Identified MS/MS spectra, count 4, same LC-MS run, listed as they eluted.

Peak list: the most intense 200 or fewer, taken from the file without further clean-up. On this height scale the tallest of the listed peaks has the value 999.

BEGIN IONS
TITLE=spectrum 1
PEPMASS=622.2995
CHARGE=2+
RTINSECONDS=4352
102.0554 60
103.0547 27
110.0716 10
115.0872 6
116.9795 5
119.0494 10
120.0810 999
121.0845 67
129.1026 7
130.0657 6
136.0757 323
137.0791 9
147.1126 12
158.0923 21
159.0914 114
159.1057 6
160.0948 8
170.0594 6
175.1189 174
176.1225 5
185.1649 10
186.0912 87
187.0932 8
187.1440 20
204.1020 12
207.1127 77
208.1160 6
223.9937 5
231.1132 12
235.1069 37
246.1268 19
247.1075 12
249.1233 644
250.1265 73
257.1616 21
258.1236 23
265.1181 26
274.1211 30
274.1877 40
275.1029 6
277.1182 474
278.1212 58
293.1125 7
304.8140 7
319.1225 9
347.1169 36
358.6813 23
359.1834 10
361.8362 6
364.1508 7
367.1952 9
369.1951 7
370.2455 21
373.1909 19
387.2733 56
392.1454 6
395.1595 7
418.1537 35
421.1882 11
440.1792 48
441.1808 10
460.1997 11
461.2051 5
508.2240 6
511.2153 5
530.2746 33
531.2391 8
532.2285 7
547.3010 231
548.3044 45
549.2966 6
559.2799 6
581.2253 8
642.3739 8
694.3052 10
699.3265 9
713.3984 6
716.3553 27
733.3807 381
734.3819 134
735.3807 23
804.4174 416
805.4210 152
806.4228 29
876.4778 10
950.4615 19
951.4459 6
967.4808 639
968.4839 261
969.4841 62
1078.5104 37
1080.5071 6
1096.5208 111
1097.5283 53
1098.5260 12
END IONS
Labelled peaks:
| m/z | ion |
|---|---|
| 102.0554 | imm(E) |
| 120.0810 | imm(F) |
| 121.0845 | imm(F) isotope |
| 136.0757 | imm(Y) |
| 137.0791 | imm(Y) isotope |
| 158.0923 | y1-NH3 |
| 159.0914 | imm(W) |
| 160.0948 | imm(W) isotope |
| 175.1189 | y1 |
| 176.1225 | y1 isotope |
| 207.1127 | internal YA-CO |
| 208.1160 | internal YA-CO isotope |
| 235.1069 | internal YA |
| 246.1268 | internal C[Carbamidomethyl]L-CO |
| 249.1233 | a2 |
| 250.1265 | a2 isotope |
| 257.1616 | y2-NH3 |
| 258.1236 | internal AW |
| 265.1181 | internal EY-CO |
| 274.1211 | internal C[Carbamidomethyl]L |
| 274.1877 | y2 |
| 275.1029 | internal EY-H2O |
| 277.1182 | b2 |
| 278.1212 | b2 isotope |
| 293.1125 | internal EY |
| 319.1225 | internal WC[Carbamidomethyl]-CO |
| 347.1169 | internal WC[Carbamidomethyl] |
| 358.6813 | y5-NH3++ |
| 359.1834 | y5-NH3++ isotope |
| 364.1508 | internal EYA |
| 367.1952 | y5++ |
| 370.2455 | y3-NH3 |
| 373.1909 | internal C[Carbamidomethyl]LV |
| 387.2733 | y3 |
| 418.1537 | internal AWC[Carbamidomethyl] |
| 421.1882 | internal YAW |
| 440.1792 | b3 |
| 441.1808 | b3 isotope |
| 460.1997 | internal WC[Carbamidomethyl]L |
| 461.2051 | internal WC[Carbamidomethyl]L isotope |
| 511.2153 | b4 |
| 530.2746 | y4-NH3 |
| 531.2391 | internal AWC[Carbamidomethyl]L |
| 547.3010 | y4 |
| 548.3044 | y4 isotope |
| 716.3553 | y5-NH3 |
| 733.3807 | y5 |
| 734.3819 | y5 isotope |
| 735.3807 | y5 2nd isotope |
| 804.4174 | y6 |
| 805.4210 | y6 isotope |
| 806.4228 | y6 2nd isotope |
| 950.4615 | y7-NH3 |
| 967.4808 | y7 |
| 968.4839 | y7 isotope |
| 969.4841 | y7 2nd isotope |
| 1078.5104 | y8-H2O |
| 1096.5208 | y8 |
| 1097.5283 | y8 isotope |
| 1098.5260 | y8 2nd isotope |
Candidates, best first:
1) FEYAWC[Carbamidomethyl]LVR	99%

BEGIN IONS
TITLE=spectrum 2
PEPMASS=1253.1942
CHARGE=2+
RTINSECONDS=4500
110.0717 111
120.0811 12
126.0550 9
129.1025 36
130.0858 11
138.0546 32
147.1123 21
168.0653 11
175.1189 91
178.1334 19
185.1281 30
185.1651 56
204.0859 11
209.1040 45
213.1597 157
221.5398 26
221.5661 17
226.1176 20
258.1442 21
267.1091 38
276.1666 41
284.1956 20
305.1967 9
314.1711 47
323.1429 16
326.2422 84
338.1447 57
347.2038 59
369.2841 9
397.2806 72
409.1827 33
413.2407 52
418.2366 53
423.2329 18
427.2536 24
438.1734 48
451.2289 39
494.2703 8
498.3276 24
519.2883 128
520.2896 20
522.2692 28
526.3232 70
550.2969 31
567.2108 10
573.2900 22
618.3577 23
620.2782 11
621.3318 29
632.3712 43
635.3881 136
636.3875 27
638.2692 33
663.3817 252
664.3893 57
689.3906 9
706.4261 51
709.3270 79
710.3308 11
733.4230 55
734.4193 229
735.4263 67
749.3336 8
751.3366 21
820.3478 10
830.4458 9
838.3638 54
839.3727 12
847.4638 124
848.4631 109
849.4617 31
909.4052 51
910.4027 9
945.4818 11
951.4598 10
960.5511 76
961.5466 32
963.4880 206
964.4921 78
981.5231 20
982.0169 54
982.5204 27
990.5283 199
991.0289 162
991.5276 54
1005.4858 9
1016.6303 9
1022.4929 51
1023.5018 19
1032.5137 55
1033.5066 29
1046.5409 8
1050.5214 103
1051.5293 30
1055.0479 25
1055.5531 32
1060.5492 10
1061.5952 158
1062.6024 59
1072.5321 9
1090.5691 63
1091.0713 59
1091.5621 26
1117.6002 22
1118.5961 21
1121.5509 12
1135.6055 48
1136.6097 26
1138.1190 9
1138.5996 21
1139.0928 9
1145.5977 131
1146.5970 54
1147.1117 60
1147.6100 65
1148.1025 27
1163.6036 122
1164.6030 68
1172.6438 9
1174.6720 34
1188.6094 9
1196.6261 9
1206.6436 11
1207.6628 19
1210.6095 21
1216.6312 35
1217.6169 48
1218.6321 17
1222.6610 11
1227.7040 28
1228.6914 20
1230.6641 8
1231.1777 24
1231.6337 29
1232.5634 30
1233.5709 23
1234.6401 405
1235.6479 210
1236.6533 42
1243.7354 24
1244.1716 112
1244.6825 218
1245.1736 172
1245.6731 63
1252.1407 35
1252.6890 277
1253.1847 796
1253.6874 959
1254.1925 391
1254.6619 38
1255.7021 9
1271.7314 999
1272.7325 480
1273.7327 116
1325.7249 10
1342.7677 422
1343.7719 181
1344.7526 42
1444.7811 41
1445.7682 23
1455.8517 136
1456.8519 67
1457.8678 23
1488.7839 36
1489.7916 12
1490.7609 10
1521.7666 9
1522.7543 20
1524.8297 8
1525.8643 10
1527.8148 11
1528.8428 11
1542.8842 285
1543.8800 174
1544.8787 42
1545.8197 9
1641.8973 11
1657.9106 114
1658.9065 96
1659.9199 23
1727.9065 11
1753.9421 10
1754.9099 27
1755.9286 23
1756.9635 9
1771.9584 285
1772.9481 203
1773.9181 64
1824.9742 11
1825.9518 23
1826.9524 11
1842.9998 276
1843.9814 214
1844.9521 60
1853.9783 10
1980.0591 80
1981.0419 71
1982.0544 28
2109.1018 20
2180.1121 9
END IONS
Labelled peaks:
| m/z | ion |
|---|---|
| 110.0717 | imm(H) |
| 175.1189 | y1 |
| 185.1281 | internal IA |
| 185.1651 | a2 |
| 209.1040 | internal HA |
| 213.1597 | b2 |
| 267.1091 | internal EH |
| 276.1666 | y2 |
| 284.1956 | internal VIA |
| 314.1711 | internal IAE |
| 326.2422 | b3 |
| 338.1447 | internal AEH |
| 347.2038 | y3 |
| 369.2841 | a4 |
| 397.2806 | b4 |
| 409.1827 | internal AEHA |
| 413.2407 | internal VIAE |
| 418.2366 | y4 |
| 438.1734 | internal HAND |
| 451.2289 | internal IAEH |
| 498.3276 | a5 |
| 519.2883 | y5 |
| 520.2896 | y5 isotope |
| 526.3232 | b5 |
| 632.3712 | y6 |
| 635.3881 | a6 |
| 636.3875 | a6 isotope |
| 663.3817 | b6 |
| 664.3893 | b6 isotope |
| 706.4261 | a7 |
| 733.4230 | y7 |
| 734.4193 | b7 |
| 735.4263 | b7 isotope |
| 830.4458 | b8-H2O |
| 847.4638 | y8 |
| 848.4631 | y8 isotope |
| 849.4617 | y8 2nd isotope |
| 945.4818 | b9-H2O |
| 960.5511 | y9 |
| 961.5466 | y9 isotope |
| 963.4880 | b9 |
| 964.4921 | b9 isotope |
| 981.5231 | y19-H2O++ |
| 982.0169 | y19-NH3++ |
| 982.5204 | y19-NH3++ isotope |
| 990.5283 | y19++ |
| 991.0289 | y19++ isotope |
| 991.5276 | y19++ 2nd isotope |
| 1032.5137 | b10-H2O |
| 1046.5409 | y20-NH3++ |
| 1050.5214 | b10 |
| 1051.5293 | b10 isotope |
| 1055.0479 | y20++ |
| 1055.5531 | y20++ isotope |
| 1061.5952 | y10 |
| 1062.6024 | y10 isotope |
| 1090.5691 | y21++ |
| 1091.0713 | y21++ isotope |
| 1135.6055 | a11 |
| 1136.6097 | a11 isotope |
| 1138.5996 | y22-NH3++ |
| 1139.0928 | y22-NH3++ isotope |
| 1145.5977 | b11-H2O |
| 1146.5970 | b11-H2O isotope |
| 1147.6100 | b11-H2O 2nd isotope |
| 1163.6036 | b11 |
| 1164.6030 | b11 isotope |
| 1174.6720 | y11 |
| 1206.6436 | a12 |
| 1216.6312 | b12-H2O |
| 1217.6169 | b12-NH3 |
| 1234.6401 | b12 |
| 1235.6479 | b12 isotope |
| 1236.6533 | b12 2nd isotope |
| 1244.1716 | prec-H2O++ |
| 1244.6825 | prec-NH3++ |
| 1245.1736 | prec-NH3++ isotope |
| 1245.6731 | prec-NH3++ 2nd isotope |
| 1253.1847 | prec++ |
| 1253.6874 | prec++ isotope |
| 1254.1925 | prec++ 2nd isotope |
| 1271.7314 | y12 |
| 1272.7325 | y12 isotope |
| 1273.7327 | y12 2nd isotope |
| 1342.7677 | y13 |
| 1343.7719 | y13 isotope |
| 1444.7811 | b14 |
| 1455.8517 | y14 |
| 1456.8519 | y14 isotope |
| 1457.8678 | y14 2nd isotope |
| 1525.8643 | y15-NH3 |
| 1527.8148 | b15-H2O |
| 1542.8842 | y15 |
| 1543.8800 | y15 isotope |
| 1544.8787 | y15 2nd isotope |
| 1545.8197 | b15 |
| 1641.8973 | b16-NH3 |
| 1657.9106 | y16 |
| 1658.9065 | y16 isotope |
| 1659.9199 | y16 2nd isotope |
| 1753.9421 | y17-H2O |
| 1771.9584 | y17 |
| 1772.9481 | y17 isotope |
| 1824.9742 | y18-H2O |
| 1825.9518 | y18-NH3 |
| 1826.9524 | y18-NH3 isotope |
| 1842.9998 | y18 |
| 1980.0591 | y19 |
| 2109.1018 | y20 |
| 2180.1121 | y21 |
Candidates, best first:
1) LVIAEHANDSLAPITLNTITAATR	99%

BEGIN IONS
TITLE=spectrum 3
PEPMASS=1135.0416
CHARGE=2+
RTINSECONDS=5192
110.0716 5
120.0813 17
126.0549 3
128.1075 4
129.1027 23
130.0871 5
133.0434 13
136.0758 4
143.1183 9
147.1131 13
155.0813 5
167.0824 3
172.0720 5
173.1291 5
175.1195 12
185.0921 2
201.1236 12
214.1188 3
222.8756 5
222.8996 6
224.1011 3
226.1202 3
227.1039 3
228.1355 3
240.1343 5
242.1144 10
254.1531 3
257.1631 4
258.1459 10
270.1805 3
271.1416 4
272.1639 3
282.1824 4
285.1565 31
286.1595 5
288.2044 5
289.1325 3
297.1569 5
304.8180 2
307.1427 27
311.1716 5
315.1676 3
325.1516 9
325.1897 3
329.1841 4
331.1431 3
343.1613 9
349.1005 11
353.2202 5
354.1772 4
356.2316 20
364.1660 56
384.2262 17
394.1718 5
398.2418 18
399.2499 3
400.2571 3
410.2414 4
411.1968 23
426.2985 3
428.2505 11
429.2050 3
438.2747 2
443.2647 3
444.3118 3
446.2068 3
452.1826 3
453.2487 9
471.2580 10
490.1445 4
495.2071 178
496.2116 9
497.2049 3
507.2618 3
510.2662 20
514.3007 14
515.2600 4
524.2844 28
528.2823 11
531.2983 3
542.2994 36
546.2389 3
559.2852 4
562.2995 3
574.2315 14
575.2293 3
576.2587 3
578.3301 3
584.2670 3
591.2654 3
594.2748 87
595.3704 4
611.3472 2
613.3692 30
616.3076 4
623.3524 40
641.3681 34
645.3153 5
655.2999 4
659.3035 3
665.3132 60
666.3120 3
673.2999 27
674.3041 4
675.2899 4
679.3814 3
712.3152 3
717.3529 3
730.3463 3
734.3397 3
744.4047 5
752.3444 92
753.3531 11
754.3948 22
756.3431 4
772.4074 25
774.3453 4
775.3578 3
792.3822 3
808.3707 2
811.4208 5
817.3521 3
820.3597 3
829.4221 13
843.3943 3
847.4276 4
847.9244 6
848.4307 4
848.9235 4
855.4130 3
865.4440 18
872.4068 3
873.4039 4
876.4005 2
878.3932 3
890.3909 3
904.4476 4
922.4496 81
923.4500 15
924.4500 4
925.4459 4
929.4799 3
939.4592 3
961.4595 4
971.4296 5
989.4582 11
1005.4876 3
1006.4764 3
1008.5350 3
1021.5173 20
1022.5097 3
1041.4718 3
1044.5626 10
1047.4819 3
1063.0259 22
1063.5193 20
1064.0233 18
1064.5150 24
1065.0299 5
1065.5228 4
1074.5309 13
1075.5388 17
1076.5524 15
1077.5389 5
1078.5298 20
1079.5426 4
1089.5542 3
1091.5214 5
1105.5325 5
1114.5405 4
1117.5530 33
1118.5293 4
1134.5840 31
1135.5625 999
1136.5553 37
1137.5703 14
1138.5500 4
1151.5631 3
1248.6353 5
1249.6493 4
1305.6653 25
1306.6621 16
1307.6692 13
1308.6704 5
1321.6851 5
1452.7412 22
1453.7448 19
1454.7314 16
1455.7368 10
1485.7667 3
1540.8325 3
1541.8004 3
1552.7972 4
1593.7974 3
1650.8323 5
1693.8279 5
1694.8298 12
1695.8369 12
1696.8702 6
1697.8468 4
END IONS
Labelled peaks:
| m/z | ion |
|---|---|
| 120.0813 | imm(F) |
| 129.1027 | y1-H2O |
| 130.0871 | y1-NH3 |
| 133.0434 | imm(C(cam)) |
| 147.1131 | y1 |
| 155.0813 | internal PG |
| 173.1291 | internal LS-CO |
| 201.1236 | internal LS |
| 214.1188 | a2 |
| 224.1011 | b2-H2O |
| 228.1355 | internal GLG |
| 240.1343 | internal GLS-H2O |
| 242.1144 | b2 |
| 258.1459 | internal GLS |
| 270.1805 | internal VGL |
| 271.1416 | a3 |
| 285.1565 | internal GLGG |
| 286.1595 | internal GLGG isotope |
| 289.1325 | y2-H2O |
| 307.1427 | y2 |
| 329.1841 | internal GLSA |
| 331.1431 | internal C[Carbamidomethyl]AV |
| 343.1613 | internal PGST |
| 349.1005 | internal MGC[Carbamidomethyl] |
| 364.1660 | y3 |
| 495.2071 | y4 |
| 496.2116 | y4 isotope |
| 559.2852 | y12-H2O++ |
| 574.2315 | internal PGSTC[Carbamidomethyl]A |
| 575.2293 | internal PGSTC[Carbamidomethyl]A isotope |
| 594.2748 | y5 |
| 616.3076 | y13-NH3++ |
| 665.3132 | y6 |
| 666.3120 | y6 isotope |
| 734.3397 | y7-H2O |
| 752.3444 | y7 |
| 753.3531 | y7 isotope |
| 817.3521 | b8 |
| 847.4276 | y8-H2O |
| 904.4476 | y9-H2O |
| 922.4496 | y9 |
| 923.4500 | y9 isotope |
| 924.4500 | y9 2nd isotope |
| 925.4459 | y9 3rd isotope |
| 1005.4876 | y21-H2O++ |
| 1021.5173 | y10 |
| 1063.0259 | y22++ |
| 1063.5193 | y22++ isotope |
| 1064.0233 | y22++ 2nd isotope |
| 1078.5298 | y11 |
| 1079.5426 | y11 isotope |
| 1117.5530 | y12-H2O |
| 1118.5293 | y12-NH3 |
| 1248.6353 | y13 |
| 1249.6493 | y13 isotope |
| 1305.6653 | y14 |
| 1306.6621 | y14 isotope |
| 1307.6692 | y14 2nd isotope |
| 1308.6704 | y14 3rd isotope |
| 1452.7412 | y15 |
| 1453.7448 | y15 isotope |
Candidates, best first:
1) [Carbamyl]-TPGSTC[Carbamidomethyl]AVFGLGGVGLSAVMGC[Carbamidomethyl]K	99%

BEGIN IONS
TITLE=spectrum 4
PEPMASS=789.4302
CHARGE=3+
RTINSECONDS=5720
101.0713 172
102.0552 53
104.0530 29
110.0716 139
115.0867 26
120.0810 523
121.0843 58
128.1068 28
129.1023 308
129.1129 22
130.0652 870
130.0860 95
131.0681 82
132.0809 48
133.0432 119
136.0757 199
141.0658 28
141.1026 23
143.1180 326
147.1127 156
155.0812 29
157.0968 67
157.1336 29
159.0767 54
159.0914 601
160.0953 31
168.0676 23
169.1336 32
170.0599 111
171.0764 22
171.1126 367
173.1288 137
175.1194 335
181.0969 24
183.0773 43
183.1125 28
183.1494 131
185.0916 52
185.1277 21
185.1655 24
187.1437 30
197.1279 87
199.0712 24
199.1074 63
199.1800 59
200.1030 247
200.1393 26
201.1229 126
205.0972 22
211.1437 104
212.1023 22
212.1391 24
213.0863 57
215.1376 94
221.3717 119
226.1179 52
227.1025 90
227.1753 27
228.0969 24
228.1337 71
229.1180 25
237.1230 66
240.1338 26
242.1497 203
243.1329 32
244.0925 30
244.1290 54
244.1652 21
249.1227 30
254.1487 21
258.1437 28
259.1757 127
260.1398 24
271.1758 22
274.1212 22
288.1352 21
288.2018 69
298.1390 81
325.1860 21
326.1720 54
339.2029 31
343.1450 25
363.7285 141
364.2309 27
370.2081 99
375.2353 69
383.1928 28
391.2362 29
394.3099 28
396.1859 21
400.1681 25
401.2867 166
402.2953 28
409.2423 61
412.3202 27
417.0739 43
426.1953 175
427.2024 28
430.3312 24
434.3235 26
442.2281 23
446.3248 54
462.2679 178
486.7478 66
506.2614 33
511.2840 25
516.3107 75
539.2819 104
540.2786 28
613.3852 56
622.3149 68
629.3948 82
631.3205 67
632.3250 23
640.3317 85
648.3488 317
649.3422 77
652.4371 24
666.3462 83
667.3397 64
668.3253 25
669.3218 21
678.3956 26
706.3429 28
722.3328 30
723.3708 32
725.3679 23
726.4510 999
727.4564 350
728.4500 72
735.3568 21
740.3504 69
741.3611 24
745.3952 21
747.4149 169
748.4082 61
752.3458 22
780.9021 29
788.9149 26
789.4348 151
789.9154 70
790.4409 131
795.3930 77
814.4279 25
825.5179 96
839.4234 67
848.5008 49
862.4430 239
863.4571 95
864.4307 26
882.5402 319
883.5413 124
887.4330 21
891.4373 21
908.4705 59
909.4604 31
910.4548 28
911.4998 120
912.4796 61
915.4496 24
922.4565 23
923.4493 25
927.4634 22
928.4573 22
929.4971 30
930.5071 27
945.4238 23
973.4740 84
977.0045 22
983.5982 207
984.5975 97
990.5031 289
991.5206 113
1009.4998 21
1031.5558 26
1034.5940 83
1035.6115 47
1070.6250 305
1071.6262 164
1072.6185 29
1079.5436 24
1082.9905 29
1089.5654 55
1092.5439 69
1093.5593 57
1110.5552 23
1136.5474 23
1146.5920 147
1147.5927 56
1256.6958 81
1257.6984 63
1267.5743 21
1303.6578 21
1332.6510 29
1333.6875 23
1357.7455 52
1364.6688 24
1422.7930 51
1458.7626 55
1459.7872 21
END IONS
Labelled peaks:
| m/z | ion |
|---|---|
| 101.0713 | imm(Q) |
| 102.0552 | imm(E) |
| 129.1129 | imm(R) |
| 143.1180 | a2 |
| 159.0914 | imm(W) |
| 160.0953 | imm(W) isotope |
| 171.1126 | b2 |
| 175.1194 | y1 |
| 240.1338 | internal TGV-H2O |
| 242.1497 | b3 |
| 254.1487 | internal GVP |
| 258.1437 | internal TGV |
| 271.1758 | y2-NH3 |
| 288.2018 | y2 |
| 298.1390 | internal PEA |
| 326.1720 | internal PLD |
| 363.7285 | y6++ |
| 364.2309 | y6++ isotope |
| 370.2081 | b4 |
| 401.2867 | y3 |
| 426.1953 | internal AQPE |
| 427.2024 | internal AQPE isotope |
| 442.2281 | internal EAQI |
| 516.3107 | y4 |
| 539.2819 | internal PEAQI |
| 629.3948 | y5 |
| 640.3317 | internal PEAQIT |
| 667.3397 | b7 |
| 726.4510 | y6 |
| 727.4564 | y6 isotope |
| 795.3930 | b8 |
| 825.5179 | y7 |
| 882.5402 | y8 |
| 883.5413 | y8 isotope |
| 991.5206 | b10-H2O |
| 1070.6250 | y10 |
| 1071.6262 | y10 isotope |
| 1256.6958 | y11 |
| 1257.6984 | y11 isotope |
| 1357.7455 | y12 |
Candidates, best first:
1) GLAQPEAQITTWSTGVPLDLLR	99%

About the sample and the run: The sample under study is from Homo sapiens. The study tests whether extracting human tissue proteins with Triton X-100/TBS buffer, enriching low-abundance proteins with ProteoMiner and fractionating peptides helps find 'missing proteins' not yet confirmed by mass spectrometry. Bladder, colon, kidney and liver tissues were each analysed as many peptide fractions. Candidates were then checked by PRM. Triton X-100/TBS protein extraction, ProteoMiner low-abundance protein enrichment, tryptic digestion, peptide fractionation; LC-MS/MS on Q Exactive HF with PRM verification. Sample conditions: material: liver tissue; method: LC-MS/MS, Q Exactive HF. Tandem mass spectra were obtained by HCD.